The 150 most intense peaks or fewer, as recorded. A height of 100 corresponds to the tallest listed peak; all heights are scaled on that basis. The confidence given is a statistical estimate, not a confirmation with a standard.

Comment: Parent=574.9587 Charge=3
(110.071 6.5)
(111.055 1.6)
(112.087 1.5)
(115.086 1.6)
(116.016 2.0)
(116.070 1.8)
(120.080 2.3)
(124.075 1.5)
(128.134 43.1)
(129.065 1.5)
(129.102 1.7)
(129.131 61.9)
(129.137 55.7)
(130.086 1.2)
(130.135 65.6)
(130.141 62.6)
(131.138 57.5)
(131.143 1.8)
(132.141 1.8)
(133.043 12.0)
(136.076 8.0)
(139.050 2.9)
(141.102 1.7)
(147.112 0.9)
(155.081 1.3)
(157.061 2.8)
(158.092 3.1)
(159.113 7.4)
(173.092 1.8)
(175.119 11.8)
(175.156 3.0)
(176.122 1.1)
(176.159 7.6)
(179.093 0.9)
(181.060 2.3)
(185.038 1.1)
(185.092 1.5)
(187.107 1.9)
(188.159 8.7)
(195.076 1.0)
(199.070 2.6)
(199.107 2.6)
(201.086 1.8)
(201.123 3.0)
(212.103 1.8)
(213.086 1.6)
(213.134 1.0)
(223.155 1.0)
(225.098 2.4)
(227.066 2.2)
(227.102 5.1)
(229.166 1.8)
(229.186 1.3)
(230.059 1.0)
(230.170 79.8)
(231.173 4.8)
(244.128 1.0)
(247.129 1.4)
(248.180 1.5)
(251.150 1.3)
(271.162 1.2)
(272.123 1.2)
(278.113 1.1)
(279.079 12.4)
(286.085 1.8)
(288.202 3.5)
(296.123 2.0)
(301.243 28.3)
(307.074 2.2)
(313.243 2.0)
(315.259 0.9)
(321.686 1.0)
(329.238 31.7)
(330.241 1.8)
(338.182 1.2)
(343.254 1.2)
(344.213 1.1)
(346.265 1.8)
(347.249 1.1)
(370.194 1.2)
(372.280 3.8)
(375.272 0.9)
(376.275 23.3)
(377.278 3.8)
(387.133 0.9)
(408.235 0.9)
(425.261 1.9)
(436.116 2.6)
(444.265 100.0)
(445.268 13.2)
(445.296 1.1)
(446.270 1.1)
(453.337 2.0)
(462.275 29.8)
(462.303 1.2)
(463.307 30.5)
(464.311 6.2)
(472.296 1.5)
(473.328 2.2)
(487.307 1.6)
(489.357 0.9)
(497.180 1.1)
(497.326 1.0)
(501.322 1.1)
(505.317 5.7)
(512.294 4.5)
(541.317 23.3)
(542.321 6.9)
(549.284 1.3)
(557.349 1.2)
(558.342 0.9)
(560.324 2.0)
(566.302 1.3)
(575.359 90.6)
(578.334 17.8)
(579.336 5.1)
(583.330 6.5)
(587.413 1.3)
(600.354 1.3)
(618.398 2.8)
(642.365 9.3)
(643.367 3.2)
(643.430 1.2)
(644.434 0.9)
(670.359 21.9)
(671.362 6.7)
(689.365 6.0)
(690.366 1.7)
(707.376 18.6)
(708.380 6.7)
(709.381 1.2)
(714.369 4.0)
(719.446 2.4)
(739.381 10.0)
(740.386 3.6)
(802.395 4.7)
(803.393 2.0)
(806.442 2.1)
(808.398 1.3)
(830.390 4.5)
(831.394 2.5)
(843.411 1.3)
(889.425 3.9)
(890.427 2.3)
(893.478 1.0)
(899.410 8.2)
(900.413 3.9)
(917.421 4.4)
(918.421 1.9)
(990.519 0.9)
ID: [TMT6plex]-VDPEC[Carbamidomethyl]SVEDSK[TMT6plex] [0.99]
Formula: C66[13C]8H121N15[15N]2O27S
Precursor error: -0.3 ppm
Explained intensity: 72%
Cleavages seen: 10 of 10
Protein: Protein AHNAK2 (AHNAK2, Q8IVF2)
Residues: 4975-4985
Taxon: Homo sapiens
Observed mass: 1721.854 Da
Annotation:
m/z 128.134: reporter ion
m/z 129.131: reporter ion
m/z 129.137: reporter ion
m/z 130.135: reporter ion
m/z 130.141: reporter ion
m/z 131.138: reporter ion
m/z 131.143: reporter ion
m/z 132.141: reporter ion isotope
m/z 133.043: immonium C(cam)
m/z 159.113: SV-28 internal
m/z 185.092: DP-28 internal
m/z 187.107: SV internal
m/z 199.107: PE-28 internal
m/z 213.086: DP internal
m/z 223.155: y2-18^2
m/z 227.102: PE internal
m/z 230.170: cleaved tag
m/z 231.173: cleaved tag isotope
m/z 301.243: a1
m/z 329.238: b1
m/z 330.241: b1 isotope
m/z 376.275: y1
m/z 377.278: y1 isotope
m/z 387.133: PEC[Carbamidomethyl] internal
m/z 444.265: b2
m/z 445.268: b2 isotope
m/z 445.296: y2-18
m/z 446.270: b2 2nd isotope
m/z 463.307: y2
m/z 464.311: y2 isotope
m/z 541.317: b3
m/z 542.321: b3 isotope
m/z 560.324: y3-18
m/z 578.334: y3
m/z 579.336: y3 isotope
m/z 642.365: a4
m/z 643.367: a4 isotope
m/z 670.359: b4
m/z 671.362: b4 isotope
m/z 689.365: y4-18
m/z 690.366: y4-18 isotope
m/z 707.376: y4
m/z 708.380: y4 isotope
m/z 709.381: y4 2nd isotope
m/z 802.395: a5
m/z 803.393: a5 isotope
m/z 806.442: y5
m/z 830.390: b5
m/z 831.394: b5 isotope
m/z 889.425: a6
m/z 890.427: a6 isotope
m/z 893.478: y6
m/z 899.410: b6-18
m/z 900.413: b6-18 isotope
m/z 917.421: b6
m/z 918.421: b6 isotope

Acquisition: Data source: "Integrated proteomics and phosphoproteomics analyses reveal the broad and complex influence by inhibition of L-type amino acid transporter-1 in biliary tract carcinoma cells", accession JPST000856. Derived from Homo sapiens. The sample: strain: KKU-100; material: biliary tract cancer cells; extract: whole proteome. Protein cleavage by trypsin. Measurements were performed with Q Exactive as the instrument.